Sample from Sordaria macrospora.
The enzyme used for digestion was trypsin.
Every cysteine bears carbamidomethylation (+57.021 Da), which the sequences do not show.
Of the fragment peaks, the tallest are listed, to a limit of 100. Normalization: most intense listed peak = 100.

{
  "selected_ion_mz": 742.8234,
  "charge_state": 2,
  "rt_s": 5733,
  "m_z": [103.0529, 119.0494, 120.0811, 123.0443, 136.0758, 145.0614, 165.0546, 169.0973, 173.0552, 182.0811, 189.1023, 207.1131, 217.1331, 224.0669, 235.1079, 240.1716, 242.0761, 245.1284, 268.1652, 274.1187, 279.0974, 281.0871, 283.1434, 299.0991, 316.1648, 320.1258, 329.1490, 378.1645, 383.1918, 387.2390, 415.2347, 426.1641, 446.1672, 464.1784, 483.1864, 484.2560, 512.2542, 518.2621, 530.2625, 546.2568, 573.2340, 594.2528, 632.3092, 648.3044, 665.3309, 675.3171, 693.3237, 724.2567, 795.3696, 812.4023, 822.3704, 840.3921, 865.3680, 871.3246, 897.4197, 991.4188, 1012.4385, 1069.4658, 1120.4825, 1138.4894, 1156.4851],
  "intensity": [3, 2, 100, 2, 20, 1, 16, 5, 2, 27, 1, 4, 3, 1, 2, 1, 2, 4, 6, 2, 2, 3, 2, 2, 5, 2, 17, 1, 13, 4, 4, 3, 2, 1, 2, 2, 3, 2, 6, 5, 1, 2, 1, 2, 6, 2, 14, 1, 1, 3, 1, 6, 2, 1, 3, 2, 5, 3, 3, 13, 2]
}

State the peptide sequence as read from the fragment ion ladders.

Precursor neutral mass is 1483.632 Da (m/z 742.8234, charge state 2+).

We read the b series from the N-terminus, starting from a proton (1.007):
b2 245.1284: +244.1211 = perhaps F + P, or L/I + M (order unknown)
b3 316.1648: +71.0364 = A
b4 415.2347: +99.0699 = V
b5 530.2625: +115.0278 = D
b6 693.3237: +163.0612 = Y
b7 840.3921: +147.0684 = F
b8 897.4197: +57.0276 = G
b9 1012.4385: +115.0188 = D
b10 1069.4658: +57.0273 = G
b11 1156.4851: +87.0193 = S
From the final b ion to the whole peptide (MH+ minus water): 310.14 = perhaps F + Y (order unknown)

Reading, N- to C-terminus: [244.1211 Da]AVDYFGDGS[310.14 Da] (unresolved stretches are given as masses).

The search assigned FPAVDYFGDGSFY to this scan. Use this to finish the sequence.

The gap of 244.1211 is FP, calculated 244.121.
The gap of 310.14 is FY, calculated 310.132.
Its calculated mass is 1483.630 Da, and the precursor gives 1483.632.

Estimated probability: 99%
Annotation:
120.0811: Imm-F
136.0758: Imm-Y
145.0614: int. GS
169.0973: int. PA
173.0552: int. GD
182.0811: y1
207.1131: int. SF-CO
217.1331: a2
235.1079: int. SF
245.1284: b2
268.1652: int. PAV
279.0974: int. DY
316.1648: b3
320.1258: int. FGD
329.1490: y2
378.1645: int. VDY
383.1918: int. PAVD
387.2390: a4
415.2347: b4
426.1641: int. DYF
483.1864: int. DYFG
512.2542: b5-H2O
530.2625: b5
546.2568: int. PAVDY
665.3309: a6
675.3171: b6-H2O
693.3237: b6
812.4023: a7
822.3704: b7-H2O
840.3921: b7
897.4197: b8
1012.4385: b9
1069.4658: b10
1138.4894: b11-H2O
1156.4851: b11